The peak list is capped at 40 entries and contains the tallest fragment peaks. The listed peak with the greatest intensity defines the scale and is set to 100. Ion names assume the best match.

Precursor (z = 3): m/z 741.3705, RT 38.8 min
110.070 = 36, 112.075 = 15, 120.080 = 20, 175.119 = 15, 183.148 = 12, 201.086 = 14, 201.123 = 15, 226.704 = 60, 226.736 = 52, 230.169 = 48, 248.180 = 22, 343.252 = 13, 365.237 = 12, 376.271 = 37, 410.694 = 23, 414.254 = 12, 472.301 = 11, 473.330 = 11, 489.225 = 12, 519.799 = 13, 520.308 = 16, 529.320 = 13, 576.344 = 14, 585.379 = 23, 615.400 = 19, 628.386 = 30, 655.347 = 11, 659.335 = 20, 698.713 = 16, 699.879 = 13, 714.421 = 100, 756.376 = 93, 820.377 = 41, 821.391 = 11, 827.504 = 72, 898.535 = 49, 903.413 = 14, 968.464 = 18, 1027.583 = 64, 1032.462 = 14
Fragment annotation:
175.12	y1 +R
820.38	y7
410.69	y7^2+
343.25	b1 +[TMT6plex]-L
472.30	b2 +E
585.38	b3 +L
714.42	b4 +E
827.50	b5 +L
898.54	b6 +A
1027.58	b7 +E
489.23	y4-CH4SO
659.34	y6-CH4SO
756.38	y7-CH4SO
903.41	y8-CH4SO
1032.46	y9-CH4SO
230.17	whole tag
821.39	y7 isotope
Putative peptide: [TMT6plex]-LELELAEVEM[Oxidation]PGLM[Oxidation]AC[Carbamidomethyl]R 99%
Chemical formula: C91[13C]4H161N22[15N]O31S3
Theoretical neutral mass: 2221.0996 Da
Precursor mass error: -4.4 ppm
Backbone bonds with an ion: 9 of 16
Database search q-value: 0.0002
Observed mass: 2221.090 Da

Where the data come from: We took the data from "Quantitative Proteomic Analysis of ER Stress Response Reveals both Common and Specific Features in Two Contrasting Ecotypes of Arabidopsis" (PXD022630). The sample originates from Arabidopsis thaliana. Recorded for this sample: material: whole seedlings. Proteins were proteolysed with trypsin. Mass spectrometer Q Exactive, fragmentation HCD.